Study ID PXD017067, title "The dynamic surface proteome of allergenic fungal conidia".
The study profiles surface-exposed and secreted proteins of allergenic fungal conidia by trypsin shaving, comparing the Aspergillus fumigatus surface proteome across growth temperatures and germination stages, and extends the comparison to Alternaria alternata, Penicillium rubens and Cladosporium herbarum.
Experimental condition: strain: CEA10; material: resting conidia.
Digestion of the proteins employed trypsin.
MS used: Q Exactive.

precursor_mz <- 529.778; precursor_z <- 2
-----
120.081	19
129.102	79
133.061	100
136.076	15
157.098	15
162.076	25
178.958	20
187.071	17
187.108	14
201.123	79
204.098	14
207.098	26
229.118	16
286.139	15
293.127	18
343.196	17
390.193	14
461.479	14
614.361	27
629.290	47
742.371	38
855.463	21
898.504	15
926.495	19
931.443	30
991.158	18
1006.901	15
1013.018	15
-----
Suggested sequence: DDRIEIIAN [99%]
Mods: none
Calculated mass: 1057.5404 Da
Intensity explained: 35%
Neutral mass: 1057.541 Da
Cleavage: one end was not made by the enzyme
Matched peaks: 133.06 is y1; 629.29 is b5; 742.37 is b6; 855.46 is b7; 926.50 is b8; 187.07 is y2-NH3; 898.50 is a8; 204.10 is y2